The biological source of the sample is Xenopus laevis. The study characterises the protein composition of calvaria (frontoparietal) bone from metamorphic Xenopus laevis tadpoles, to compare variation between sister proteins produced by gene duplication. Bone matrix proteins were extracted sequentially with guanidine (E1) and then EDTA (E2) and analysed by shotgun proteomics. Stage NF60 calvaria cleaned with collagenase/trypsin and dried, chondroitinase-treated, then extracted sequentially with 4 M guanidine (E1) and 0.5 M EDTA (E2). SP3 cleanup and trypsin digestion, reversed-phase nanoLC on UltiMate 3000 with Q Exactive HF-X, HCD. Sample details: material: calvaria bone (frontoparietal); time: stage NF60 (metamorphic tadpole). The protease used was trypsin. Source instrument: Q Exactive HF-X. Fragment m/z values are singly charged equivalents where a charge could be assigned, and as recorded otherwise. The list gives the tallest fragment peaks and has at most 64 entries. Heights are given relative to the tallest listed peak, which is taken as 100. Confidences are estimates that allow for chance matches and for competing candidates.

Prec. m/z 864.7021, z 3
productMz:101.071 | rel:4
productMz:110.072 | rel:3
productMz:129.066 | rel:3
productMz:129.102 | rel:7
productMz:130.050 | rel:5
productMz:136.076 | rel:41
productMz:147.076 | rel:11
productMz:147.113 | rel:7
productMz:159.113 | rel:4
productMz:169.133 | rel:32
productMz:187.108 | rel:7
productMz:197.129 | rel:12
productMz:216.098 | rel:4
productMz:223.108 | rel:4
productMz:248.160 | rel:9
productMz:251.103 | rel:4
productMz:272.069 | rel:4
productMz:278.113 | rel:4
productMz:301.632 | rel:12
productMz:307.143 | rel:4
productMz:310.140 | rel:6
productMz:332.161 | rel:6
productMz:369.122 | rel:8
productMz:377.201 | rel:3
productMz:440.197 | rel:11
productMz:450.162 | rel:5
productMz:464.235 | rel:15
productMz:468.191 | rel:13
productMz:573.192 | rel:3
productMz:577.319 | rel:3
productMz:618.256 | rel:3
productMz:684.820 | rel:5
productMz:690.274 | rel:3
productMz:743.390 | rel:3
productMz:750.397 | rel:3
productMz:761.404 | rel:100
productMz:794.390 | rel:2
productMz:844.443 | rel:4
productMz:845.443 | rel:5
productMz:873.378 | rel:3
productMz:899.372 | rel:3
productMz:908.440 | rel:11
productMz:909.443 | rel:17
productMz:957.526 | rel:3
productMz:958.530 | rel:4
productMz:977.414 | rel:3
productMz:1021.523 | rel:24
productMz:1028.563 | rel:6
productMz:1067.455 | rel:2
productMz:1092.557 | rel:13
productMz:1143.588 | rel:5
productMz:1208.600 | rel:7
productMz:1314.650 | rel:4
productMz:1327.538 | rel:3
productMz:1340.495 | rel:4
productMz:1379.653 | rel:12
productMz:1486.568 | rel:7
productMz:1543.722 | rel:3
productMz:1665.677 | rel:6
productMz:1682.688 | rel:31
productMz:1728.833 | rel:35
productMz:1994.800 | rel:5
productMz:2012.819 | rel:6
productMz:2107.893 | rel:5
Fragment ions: 101.071 imm Q, 110.072 imm H, 129.102 y1-H2O+, 136.076 imm Y, 147.113 y1+, 272.069 b2+, 307.143 y2+, 369.122 b3+, 440.197 a4+, 468.191 b4+, 873.378 y7+, 1067.455 y9+, 1486.568 y13+, 1682.688 y15+, 1994.800 y18-NH3+, 2107.893 y19-NH3+
Peptide call: (pyro)-QC(cam)PVINTNPVC(cam)GSDGHTYSSQC(cam)K
Chance of being right: 90%
Precursor mass error: +0.2 ppm; Explained intensity: 26%; Bonds covered: 9 of 22; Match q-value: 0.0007; Protein: Testican-3 (LOC108704954, A0A8J1MTN0); Location: 143-165; Protein's organism: Xenopus laevis; Measured neutral mass: 2591.084 Da; Residues the ladder does not order: Q1-C2, I5-N8, P9-V10, C11-D14, G15-H16, T17-Q21